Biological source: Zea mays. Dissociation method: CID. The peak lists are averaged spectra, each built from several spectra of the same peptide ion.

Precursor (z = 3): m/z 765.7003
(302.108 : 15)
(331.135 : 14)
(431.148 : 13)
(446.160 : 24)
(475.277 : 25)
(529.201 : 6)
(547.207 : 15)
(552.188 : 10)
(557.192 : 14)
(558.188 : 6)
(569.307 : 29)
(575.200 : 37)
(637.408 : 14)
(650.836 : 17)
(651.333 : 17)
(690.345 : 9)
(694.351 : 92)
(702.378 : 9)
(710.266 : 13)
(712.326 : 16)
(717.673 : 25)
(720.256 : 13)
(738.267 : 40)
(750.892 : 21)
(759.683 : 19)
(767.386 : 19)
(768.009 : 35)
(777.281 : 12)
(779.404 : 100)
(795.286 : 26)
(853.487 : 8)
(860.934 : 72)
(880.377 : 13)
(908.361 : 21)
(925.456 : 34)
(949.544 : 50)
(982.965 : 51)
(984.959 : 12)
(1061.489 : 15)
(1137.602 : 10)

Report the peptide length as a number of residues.
Residues: 20.

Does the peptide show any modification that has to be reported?
The answer is no.

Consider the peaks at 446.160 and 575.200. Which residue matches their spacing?
gap=129.040; residue=glutamate (E); residue mass=129.043

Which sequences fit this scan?
SGWDEYGISYGMPSQHIVIR - almost certain, 99%

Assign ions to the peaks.
637.408 -> y5 | 949.544 -> y8 | 475.277 -> y8 2+ | 1137.602 -> y10 | 569.307 -> y10 2+ | 650.836 -> y11 2+ | 694.351 -> y12 2+ | 750.892 -> y13 2+ | 779.404 -> y14 2+ | 860.934 -> y15 2+ | 925.456 -> y16 2+ | 982.965 -> y17 2+ | 717.673 -> y18 3+ | 331.135 -> b3 | 446.160 -> b4 | 575.200 -> b5 | 738.267 -> b6 | 795.286 -> b7 | 908.361 -> b8 | 557.192 -> b5-H2O | 720.256 -> b6-H2O | 777.281 -> b7-H2O | 547.207 -> a5 | 710.266 -> a6 | 880.377 -> a8 | 759.683 -> prec-H2O 3+ | 302.108 -> int. WD | 431.148 -> int. WDE | 558.188 -> b5-H2O iso1 | 651.333 -> y11 2+ iso1